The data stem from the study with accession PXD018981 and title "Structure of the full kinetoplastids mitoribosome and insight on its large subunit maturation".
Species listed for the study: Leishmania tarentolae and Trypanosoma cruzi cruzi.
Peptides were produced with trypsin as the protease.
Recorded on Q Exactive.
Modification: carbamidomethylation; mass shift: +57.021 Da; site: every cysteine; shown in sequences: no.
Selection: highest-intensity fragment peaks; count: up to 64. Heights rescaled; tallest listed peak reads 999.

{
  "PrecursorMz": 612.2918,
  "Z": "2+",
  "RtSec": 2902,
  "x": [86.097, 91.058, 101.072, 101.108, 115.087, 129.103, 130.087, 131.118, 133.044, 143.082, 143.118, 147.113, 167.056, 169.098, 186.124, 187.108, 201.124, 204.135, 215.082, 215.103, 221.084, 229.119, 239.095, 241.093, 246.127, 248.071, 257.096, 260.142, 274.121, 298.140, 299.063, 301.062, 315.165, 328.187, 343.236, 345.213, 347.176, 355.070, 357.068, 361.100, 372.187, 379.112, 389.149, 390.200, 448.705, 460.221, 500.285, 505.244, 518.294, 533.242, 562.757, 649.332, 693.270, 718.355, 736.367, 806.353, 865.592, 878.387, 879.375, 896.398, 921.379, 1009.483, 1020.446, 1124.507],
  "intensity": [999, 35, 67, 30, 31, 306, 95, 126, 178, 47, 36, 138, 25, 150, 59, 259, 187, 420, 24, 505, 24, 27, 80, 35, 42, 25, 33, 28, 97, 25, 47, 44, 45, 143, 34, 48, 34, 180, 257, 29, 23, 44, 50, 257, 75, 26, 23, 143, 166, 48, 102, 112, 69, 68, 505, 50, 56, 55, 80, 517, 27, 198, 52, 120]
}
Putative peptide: VDLCSMKGEGK (confidence 99%)
Modified residues: only the fixed ones; Chemical formula: C49H86N14O18S2; Cleavages seen: 9 of 10; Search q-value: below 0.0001; Species: Leishmania tarentolae
Assigned peaks: immonium L/I (86.097) | y8 (896.398) | b2 (215.103) | y7 (736.367) | y2 (204.135) | y1-H2O (129.103) | a2 (187.108) | y4 (390.200) | y9 (1009.483) | internal DL-CO (201.124) | immonium C(cam) (133.044) | y5 (518.294) | b3 (328.187) | y9 2+ (505.244) | y1 (147.113) | y10 (1124.507) | y6 (649.332) | y10 2+ (562.757) | internal LC (274.121) | y1-NH3 (130.087) | y8-NH3 (879.375) | y8 2+ (448.705) | y7-H2O (718.355) | y2-H2O (186.124) | y8-H2O (878.387) | b9 (1020.446) | internal DLC (389.149) | y3-H2O (315.165) | internal CSM (379.112) | internal LC-CO (246.127) | internal SMK (347.176) | immonium K (101.108) | internal CSM-H2O (361.100) | internal MK (260.142) | internal DL (229.119) | internal CS (248.071) | y4-H2O (372.187) | y5-H2O (500.285)